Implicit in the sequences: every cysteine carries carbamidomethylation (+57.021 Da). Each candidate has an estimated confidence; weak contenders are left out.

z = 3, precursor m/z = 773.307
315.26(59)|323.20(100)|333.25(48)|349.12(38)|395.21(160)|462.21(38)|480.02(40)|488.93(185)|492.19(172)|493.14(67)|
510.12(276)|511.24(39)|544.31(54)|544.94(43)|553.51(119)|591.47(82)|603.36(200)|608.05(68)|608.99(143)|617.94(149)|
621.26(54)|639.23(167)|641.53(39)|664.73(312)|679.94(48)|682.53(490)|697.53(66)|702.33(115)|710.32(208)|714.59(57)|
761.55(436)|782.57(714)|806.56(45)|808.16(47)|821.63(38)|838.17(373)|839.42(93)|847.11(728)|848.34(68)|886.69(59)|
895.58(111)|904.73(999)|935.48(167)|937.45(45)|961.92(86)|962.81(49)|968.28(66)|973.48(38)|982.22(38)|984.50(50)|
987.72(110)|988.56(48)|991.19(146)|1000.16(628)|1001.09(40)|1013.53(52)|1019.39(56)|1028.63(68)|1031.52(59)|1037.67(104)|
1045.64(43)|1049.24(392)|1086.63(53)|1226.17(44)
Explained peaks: y3-H2O (315.26); y3 (333.25); y4 (462.21); y8²⁺ (488.93); y9²⁺ (553.51); y5 (591.47); y15³⁺ (603.36); y10-H2O²⁺ (608.99); y10²⁺ (617.94); y17-H3PO4³⁺ (664.73); y11²⁺ (682.53); y6-H2O (702.33); y13²⁺ (782.57); b7-H2O (808.16); y14²⁺ (847.11); y15-H2O²⁺ (895.58); y15²⁺ (904.73); y16²⁺ (961.92); b18-H3PO4²⁺ (1037.67); y17²⁺ (1045.64)
Possible sequences: {"EVS[Phospho]DDEAEEEEKKEEEEGK": "99%"}
Modifications: phosphorylation on S3; Chemical formula: C89H141N22O48P; Calculated mass: 2316.9006 Da; Bond coverage: 12 of 18; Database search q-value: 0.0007; Neutral mass: 2316.899 Da

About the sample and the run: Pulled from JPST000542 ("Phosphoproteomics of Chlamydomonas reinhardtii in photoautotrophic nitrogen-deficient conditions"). Conditions of this sample: organism: Chlamydomonas reinhardtii; material: cells; genotype: wild type; medium: photoautotrophic, nitrogen-deficient, air with 5% CO2. The protease used was trypsin. For these measurements the instrument was LTQ Orbitrap. Low-resolution MS/MS; allow 0.5 m/z on fragment masses.